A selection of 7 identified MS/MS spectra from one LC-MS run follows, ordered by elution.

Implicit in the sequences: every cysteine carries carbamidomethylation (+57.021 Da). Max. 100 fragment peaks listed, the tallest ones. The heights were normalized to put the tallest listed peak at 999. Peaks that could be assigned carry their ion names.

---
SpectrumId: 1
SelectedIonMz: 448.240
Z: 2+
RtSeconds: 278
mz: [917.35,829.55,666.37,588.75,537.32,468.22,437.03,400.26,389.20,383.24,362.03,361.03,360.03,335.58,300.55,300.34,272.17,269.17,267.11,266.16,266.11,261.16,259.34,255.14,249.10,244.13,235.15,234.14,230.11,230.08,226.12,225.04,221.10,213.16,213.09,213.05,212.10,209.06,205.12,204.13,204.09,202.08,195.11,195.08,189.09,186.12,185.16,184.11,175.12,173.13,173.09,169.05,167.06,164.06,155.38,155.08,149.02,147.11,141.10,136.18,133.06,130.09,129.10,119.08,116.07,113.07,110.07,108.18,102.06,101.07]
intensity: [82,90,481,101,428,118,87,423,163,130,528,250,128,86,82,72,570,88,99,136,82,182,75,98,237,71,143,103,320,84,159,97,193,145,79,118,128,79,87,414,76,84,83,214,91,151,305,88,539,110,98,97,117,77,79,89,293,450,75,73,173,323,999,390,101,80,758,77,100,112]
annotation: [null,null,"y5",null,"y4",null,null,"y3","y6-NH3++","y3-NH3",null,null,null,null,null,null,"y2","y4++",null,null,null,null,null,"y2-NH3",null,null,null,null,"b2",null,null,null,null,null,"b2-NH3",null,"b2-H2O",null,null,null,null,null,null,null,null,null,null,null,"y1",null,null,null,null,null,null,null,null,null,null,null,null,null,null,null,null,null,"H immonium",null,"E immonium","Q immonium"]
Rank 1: TQEHKPR - 0.99

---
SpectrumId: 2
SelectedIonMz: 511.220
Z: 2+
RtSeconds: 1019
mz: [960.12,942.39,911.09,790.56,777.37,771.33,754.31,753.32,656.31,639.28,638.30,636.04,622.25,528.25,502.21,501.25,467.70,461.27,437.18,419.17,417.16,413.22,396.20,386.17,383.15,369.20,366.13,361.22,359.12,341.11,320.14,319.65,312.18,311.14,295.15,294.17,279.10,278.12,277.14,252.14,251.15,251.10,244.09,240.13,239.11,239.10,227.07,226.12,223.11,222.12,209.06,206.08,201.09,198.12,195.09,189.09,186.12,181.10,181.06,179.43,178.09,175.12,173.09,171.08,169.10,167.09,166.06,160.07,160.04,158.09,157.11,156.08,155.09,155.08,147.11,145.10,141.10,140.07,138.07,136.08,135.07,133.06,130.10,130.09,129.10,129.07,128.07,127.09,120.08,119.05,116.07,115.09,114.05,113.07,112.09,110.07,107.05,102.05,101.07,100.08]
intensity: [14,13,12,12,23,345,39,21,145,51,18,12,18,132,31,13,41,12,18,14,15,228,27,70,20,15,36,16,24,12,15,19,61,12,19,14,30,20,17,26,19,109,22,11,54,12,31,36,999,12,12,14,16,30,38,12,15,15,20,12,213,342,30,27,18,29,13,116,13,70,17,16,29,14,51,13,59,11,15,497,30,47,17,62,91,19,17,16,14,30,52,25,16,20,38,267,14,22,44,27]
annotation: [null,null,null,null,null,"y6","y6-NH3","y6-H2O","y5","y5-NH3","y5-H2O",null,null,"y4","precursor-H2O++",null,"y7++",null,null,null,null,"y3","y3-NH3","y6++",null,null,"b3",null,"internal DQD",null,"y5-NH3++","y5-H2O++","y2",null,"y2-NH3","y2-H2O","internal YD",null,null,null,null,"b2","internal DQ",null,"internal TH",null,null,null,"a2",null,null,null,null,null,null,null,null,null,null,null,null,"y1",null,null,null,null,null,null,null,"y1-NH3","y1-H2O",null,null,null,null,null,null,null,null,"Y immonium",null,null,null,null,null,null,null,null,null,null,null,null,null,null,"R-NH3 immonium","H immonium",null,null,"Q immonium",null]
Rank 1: SYDQDTHR - 0.99

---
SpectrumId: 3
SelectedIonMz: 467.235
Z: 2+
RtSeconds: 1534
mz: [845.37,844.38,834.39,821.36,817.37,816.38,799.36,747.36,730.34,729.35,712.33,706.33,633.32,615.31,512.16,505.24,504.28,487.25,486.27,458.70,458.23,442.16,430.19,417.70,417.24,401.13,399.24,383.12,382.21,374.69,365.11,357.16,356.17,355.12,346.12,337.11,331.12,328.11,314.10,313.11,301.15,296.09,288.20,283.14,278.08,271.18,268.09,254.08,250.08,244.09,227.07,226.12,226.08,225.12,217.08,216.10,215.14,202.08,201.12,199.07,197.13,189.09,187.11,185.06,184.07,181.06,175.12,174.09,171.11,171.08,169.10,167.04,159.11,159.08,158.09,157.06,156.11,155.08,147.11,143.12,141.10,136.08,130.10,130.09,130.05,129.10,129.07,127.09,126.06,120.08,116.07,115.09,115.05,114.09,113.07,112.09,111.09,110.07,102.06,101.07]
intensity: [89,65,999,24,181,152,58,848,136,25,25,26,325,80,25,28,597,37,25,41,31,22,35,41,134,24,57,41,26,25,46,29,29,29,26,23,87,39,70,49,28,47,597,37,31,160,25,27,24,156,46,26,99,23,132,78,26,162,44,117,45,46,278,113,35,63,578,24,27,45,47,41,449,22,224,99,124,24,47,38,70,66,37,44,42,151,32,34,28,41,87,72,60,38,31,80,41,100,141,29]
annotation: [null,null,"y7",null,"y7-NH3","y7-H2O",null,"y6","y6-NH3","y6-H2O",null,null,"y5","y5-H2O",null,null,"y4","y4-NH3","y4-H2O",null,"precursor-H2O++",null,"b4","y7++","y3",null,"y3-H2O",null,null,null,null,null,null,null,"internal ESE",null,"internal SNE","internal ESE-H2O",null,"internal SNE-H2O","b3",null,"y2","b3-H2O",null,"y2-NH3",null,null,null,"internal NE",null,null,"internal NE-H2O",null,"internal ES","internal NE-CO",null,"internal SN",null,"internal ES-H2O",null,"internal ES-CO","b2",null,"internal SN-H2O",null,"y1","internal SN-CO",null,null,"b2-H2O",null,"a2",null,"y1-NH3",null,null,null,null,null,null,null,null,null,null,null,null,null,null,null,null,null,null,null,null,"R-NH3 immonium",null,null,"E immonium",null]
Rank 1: VSNESELR - 0.99

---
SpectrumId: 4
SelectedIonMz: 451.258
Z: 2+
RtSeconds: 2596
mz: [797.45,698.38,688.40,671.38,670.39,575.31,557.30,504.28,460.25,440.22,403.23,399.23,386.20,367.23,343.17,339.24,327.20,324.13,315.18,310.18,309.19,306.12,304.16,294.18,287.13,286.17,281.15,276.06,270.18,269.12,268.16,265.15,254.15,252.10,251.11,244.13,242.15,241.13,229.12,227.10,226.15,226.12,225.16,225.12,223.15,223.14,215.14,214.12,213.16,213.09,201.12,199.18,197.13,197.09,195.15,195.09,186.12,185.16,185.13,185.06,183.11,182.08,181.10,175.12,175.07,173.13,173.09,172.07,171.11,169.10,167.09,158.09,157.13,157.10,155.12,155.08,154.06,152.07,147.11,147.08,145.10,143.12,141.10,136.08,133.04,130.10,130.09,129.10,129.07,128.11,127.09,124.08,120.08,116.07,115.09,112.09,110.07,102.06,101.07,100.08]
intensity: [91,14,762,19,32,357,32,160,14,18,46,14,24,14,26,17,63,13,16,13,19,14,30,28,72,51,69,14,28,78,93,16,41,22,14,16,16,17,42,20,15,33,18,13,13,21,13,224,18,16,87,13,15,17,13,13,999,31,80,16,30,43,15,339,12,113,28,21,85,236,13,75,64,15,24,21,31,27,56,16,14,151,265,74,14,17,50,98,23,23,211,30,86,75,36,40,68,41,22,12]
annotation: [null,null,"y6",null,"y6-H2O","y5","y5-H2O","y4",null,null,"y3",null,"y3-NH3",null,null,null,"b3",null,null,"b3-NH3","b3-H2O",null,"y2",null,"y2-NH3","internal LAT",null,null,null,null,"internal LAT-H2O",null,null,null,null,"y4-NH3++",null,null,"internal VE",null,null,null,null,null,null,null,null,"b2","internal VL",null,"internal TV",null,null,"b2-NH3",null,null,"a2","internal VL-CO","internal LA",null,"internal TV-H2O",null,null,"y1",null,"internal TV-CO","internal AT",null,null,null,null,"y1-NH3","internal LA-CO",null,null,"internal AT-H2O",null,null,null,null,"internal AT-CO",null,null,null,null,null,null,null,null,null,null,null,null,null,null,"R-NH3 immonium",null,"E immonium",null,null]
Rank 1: NVLATVER - 0.99

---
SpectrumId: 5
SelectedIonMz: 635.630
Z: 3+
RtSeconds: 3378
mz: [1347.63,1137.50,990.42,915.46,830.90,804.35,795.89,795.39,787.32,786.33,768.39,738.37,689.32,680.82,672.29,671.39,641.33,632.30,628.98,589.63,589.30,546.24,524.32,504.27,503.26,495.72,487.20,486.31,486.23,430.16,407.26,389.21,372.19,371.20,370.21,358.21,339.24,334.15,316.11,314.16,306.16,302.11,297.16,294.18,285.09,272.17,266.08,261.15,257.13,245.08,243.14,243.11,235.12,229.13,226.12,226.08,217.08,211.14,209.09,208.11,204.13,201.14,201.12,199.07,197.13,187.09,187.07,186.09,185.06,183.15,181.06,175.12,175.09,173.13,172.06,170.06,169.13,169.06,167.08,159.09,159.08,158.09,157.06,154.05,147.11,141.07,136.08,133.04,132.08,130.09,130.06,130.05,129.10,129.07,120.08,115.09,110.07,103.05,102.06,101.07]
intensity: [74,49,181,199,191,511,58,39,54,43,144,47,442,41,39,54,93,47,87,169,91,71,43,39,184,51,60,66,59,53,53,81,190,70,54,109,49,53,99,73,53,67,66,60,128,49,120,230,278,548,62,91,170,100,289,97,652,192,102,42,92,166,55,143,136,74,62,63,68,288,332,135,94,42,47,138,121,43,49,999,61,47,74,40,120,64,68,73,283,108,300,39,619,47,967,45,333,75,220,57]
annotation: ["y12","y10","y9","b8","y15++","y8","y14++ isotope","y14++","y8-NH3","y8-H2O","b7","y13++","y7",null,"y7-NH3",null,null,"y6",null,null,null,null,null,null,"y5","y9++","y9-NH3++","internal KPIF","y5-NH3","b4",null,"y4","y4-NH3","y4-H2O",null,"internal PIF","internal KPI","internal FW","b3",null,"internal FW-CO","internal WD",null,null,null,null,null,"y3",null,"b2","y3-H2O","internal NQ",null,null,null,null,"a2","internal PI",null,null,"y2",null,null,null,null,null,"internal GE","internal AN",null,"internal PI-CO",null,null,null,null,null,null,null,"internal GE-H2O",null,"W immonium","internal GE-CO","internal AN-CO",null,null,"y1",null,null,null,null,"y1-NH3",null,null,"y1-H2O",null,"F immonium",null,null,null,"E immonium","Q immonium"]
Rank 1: DEANKPIFWDGENQGGK - 0.99

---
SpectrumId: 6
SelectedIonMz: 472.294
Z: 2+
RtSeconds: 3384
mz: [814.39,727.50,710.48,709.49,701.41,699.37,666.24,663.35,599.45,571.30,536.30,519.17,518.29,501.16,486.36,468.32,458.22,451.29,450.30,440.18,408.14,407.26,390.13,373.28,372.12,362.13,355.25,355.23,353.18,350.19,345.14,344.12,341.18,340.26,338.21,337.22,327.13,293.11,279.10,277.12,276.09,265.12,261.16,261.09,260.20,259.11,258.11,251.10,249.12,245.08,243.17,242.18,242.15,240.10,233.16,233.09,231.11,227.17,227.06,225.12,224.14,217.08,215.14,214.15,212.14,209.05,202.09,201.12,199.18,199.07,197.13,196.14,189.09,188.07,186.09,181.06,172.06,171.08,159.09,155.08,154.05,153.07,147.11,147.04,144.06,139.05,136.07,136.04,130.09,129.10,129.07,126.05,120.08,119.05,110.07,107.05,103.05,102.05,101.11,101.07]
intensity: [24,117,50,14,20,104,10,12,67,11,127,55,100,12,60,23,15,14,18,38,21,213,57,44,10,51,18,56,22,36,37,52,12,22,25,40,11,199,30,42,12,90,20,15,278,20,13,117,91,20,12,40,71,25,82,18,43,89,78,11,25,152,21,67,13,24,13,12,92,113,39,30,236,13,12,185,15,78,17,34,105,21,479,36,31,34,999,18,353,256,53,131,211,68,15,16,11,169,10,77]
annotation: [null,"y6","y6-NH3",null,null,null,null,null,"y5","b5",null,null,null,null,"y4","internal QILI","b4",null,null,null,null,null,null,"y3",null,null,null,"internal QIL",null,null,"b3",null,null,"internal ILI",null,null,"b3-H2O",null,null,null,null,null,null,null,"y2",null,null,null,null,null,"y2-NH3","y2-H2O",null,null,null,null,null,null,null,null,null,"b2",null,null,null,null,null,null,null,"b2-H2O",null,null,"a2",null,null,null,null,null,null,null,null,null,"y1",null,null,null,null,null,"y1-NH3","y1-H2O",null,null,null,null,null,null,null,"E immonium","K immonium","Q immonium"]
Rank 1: SEQILIIK - 0.99
Probable second peptide in the scan: EDYEFLK [z=2] - b2 at 245.08; y3 at 407.26; b3 at 408.14; y4 at 536.30; y5 at 699.37; y6 at 814.39

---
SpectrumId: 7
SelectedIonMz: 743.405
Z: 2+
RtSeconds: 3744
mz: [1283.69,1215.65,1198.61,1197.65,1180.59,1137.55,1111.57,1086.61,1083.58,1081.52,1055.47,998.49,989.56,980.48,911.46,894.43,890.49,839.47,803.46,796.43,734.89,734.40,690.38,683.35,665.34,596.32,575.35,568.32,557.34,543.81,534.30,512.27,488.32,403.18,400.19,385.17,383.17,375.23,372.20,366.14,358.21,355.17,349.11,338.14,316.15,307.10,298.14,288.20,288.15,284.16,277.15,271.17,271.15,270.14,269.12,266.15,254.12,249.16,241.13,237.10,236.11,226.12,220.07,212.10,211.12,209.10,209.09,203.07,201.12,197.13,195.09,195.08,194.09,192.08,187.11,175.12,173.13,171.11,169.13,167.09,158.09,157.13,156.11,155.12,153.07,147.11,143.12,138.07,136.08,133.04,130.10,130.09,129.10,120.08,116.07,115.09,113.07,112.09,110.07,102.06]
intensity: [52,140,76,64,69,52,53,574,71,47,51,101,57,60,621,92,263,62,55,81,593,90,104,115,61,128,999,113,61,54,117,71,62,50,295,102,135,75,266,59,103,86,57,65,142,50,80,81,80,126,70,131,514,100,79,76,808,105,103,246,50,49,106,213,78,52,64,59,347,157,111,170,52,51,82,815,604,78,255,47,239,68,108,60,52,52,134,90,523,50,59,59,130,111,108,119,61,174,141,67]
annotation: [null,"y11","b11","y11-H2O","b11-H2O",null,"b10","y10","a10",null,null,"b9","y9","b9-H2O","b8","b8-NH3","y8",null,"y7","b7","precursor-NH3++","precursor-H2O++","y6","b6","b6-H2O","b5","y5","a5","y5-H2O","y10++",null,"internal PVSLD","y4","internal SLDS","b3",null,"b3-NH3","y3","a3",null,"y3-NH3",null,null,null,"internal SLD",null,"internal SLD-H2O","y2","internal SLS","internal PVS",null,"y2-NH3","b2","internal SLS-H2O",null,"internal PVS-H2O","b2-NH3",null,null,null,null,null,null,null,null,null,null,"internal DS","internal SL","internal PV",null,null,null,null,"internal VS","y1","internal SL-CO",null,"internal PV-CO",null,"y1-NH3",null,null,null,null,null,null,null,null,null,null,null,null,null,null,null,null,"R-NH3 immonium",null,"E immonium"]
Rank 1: NREPVSLDSLSIR - 0.99

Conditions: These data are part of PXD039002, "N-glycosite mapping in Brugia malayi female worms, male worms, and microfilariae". The sample was obtained from Brugia malayi. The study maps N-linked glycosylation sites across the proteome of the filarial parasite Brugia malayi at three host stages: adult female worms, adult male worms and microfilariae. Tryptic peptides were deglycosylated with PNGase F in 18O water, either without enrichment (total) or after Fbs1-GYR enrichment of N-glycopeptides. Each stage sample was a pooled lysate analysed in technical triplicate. Experimental condition: material: microfilariae; time: microfilariae; treatment: PNGase F deglycosylation in 18O water; extract: total tryptic peptides (no enrichment). Protein digestion was performed with trypsin. Instrument: Q Exactive (fragmentation by HCD).